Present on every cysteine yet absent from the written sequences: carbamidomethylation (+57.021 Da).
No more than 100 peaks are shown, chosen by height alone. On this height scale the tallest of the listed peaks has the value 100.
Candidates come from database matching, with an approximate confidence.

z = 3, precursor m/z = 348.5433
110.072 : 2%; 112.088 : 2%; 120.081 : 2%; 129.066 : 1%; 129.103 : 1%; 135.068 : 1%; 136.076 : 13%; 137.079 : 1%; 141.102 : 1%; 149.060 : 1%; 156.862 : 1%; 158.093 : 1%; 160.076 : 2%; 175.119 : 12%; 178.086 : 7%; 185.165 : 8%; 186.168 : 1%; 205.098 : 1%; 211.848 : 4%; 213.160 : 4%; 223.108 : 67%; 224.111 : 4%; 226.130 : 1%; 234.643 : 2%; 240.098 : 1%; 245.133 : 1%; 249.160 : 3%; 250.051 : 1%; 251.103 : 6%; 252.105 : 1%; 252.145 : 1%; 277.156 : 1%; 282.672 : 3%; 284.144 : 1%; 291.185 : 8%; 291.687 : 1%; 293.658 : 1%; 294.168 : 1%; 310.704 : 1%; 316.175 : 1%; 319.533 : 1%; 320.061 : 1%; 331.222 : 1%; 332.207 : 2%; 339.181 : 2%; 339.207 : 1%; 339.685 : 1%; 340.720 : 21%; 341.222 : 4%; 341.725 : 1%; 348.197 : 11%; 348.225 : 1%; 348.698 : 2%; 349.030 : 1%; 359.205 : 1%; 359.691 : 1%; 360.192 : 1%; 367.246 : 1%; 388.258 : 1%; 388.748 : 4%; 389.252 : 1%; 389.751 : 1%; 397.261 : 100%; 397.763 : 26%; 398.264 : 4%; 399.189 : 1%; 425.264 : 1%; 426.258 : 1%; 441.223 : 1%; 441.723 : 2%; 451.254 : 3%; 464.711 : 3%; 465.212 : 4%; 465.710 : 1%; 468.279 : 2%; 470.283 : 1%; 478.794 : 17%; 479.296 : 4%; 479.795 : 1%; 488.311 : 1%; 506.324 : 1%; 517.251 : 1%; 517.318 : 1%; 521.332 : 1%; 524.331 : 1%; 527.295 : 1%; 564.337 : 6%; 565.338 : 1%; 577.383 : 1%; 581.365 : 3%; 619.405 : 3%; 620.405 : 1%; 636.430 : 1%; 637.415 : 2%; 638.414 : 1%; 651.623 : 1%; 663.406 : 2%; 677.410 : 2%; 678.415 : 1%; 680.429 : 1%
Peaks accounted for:
175.119: y1 +R
331.222: y2 +R
468.279: y3 +H
234.643: y3^2
581.365: y4 +I
291.185: y4^2
680.429: y5 +V
340.720: y5^2
397.261: y6^2 +L
478.794: y7^2 +Y
319.533: y7^3
251.103: b2 +SY
158.093: y1-NH3
451.254: y3-NH3
226.130: y3-NH3^2
564.337: y4-NH3
282.672: y4-NH3^2
663.406: y5-NH3
332.207: y5-NH3^2
388.748: y6-NH3^2
470.283: y7-NH3^2
223.108: a2
185.165: int(LV-CO)
213.160: int(LV)
249.160: int(YL-CO)
277.156: int(YL)
294.168: int(HR)
506.324: int(VIHR)
110.072: immonium H
112.088: immonium R-NH3
136.076: immonium Y
137.079: immonium Y iso1
186.168: int(LV-CO) iso1
224.111: a2 iso1
252.105: b2 iso1
291.687: y4^2 iso1
341.222: y5^2 iso1
341.725: y5^2 iso2
389.252: y6-NH3^2 iso1
389.751: y6-NH3^2 iso2
397.763: y6^2 iso1
398.264: y6^2 iso2
479.296: y7^2 iso1
479.795: y7^2 iso2
565.338: y4-NH3 iso1
Sequences that fit:
1. SYLVIHRR, probability 99%
PTMs: none | Backbone bonds with an ion: 7 of 7 | Protein match: Zinc finger protein 26 (ZNF26, P17031) | Species: Homo sapiens | Measured neutral mass: 1042.608 Da | Order not fixed by the main ion series: none

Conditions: Taxon: Homo sapiens. Recorded for this sample: strain: U2OS; material: cells; method: Q Exactive HF; fraction: F6. Proteins were subjected to digestion with trypsin. Fragmentation: HCD.